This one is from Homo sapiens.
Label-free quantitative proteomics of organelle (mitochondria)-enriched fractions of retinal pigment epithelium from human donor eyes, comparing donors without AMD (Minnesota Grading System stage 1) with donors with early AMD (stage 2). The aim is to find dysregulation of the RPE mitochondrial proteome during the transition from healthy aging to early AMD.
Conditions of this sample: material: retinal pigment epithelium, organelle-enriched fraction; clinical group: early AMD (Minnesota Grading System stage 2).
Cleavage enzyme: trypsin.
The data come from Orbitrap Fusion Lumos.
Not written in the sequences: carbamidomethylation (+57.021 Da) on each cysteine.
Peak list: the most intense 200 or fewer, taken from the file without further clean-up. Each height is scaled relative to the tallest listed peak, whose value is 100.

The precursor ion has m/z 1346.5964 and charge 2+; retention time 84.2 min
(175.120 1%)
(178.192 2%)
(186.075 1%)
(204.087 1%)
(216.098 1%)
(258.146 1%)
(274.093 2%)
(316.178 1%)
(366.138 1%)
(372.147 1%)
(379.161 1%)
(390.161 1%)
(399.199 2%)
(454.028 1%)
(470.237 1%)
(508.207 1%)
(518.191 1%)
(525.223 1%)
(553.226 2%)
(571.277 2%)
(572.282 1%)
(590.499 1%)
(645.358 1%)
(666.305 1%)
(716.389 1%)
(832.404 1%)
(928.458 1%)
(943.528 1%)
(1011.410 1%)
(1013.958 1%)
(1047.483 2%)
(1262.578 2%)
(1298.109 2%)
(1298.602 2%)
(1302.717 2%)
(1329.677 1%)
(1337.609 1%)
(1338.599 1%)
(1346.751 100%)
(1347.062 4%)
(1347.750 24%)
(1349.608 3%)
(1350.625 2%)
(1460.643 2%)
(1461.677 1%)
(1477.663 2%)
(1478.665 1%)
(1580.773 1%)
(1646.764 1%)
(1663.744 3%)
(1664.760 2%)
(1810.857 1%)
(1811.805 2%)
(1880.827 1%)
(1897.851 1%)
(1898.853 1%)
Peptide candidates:
1. SSSQYIESFWQSSQSQNFTAHDK	secure
Modified residues: none
Monoisotopic mass: 2691.1837 Da
Precursor mass error: -2.0 ppm
Intensity explained: 18%
Cleavages seen: 13 of 22
Protein's organism: Homo sapiens
Residues whose order the peaks leave open: S1-Q4, S8-F9, S13-Q14, S15-Q16, N17-F18, H21-K23
Peaks accounted for: {"216.098": "internal SQ", "372.147": "b4-H2O", "379.161": "internal SQY", "390.161": "b4", "399.199": "y3", "470.237": "y4", "553.226": "b5", "571.277": "y5", "572.282": "y5 iso1", "666.305": "b6", "832.404": "y7", "1013.958": "y17 2+", "1047.483": "y9", "1262.578": "y11", "1337.609": "precursor-H2O 2+", "1349.608": "y12", "1460.643": "y13-NH3", "1477.663": "y13", "1478.665": "y13 iso1", "1663.744": "y14", "1664.760": "y14 iso1", "1880.827": "y16-NH3", "1897.851": "y16", "1898.853": "y16 iso1"}